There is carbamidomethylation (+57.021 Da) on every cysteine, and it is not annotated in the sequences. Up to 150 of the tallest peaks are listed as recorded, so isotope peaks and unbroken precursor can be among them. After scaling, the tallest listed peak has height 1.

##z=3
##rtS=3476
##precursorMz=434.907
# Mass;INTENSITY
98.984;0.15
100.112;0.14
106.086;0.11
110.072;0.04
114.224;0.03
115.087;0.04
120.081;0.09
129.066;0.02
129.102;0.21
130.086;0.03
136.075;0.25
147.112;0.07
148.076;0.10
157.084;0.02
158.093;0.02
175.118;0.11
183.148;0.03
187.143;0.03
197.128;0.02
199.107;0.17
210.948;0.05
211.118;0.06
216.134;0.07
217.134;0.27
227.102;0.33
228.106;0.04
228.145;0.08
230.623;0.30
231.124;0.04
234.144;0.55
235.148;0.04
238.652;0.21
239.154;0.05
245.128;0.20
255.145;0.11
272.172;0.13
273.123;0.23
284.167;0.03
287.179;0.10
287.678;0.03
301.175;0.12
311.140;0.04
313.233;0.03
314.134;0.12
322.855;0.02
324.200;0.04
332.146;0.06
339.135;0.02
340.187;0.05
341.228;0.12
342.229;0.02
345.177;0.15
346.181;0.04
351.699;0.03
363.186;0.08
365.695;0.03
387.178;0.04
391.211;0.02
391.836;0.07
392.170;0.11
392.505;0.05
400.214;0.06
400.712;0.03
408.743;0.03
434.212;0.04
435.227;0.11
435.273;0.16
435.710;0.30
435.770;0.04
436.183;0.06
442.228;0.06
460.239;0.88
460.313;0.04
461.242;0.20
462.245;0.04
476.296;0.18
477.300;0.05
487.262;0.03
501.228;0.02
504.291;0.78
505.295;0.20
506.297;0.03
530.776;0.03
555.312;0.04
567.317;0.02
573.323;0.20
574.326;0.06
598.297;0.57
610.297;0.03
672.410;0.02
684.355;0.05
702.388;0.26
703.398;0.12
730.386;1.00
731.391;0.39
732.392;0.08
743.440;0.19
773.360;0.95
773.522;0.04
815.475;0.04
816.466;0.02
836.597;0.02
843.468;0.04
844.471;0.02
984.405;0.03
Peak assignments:
147.112	y1
234.144	y2
363.186	y3
460.239	y4
230.623	y4++
573.323	y5
400.214	y7++
228.145	b2
341.228	b3
504.291	b4
301.175	b5++
730.386	b6
365.695	b6++
843.468	b7
129.102	y1-H2O
130.086	y1-NH3
216.134	y2-H2O
345.177	y3-H2O
442.228	y4-H2O
555.312	y5-H2O
684.355	y6-H2O
391.211	y7-H2O++
211.118	b2-NH3
324.200	b3-NH3
487.262	b4-NH3
313.233	a3
476.296	a4
702.388	a6
815.475	a7
199.107	internal PE-CO
227.102	internal PE
314.134	internal PES
340.187	internal PEL
136.075	immonium Y
228.106	internal PE isotope
231.124	y4++ isotope
235.148	y2 isotope
342.229	b3 isotope
346.181	y3-H2O isotope
400.712	y7++ isotope
461.242	y4 isotope
462.245	y4 2nd isotope
477.300	a4 isotope
505.295	b4 isotope
506.297	b4 2nd isotope
574.326	y5 isotope
703.398	a6 isotope
731.391	b6 isotope
732.392	b6 2nd isotope
844.471	b7 isotope
Peptide matches: {"ARLYPELPESK": "99%"}
Mods: none
Chemical formula: C59H95N15O18
Matched intensity: 59%
Protein: Coproheme decarboxylase (chdC, A0ABN3ZEB8)
Location: 135-145
Neutral mass: 1301.699 Da

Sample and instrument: Origin (species): Bacillus atrophaeus ATCC 9372. The digestion used trypsin. Instrument used: Q Exactive HF.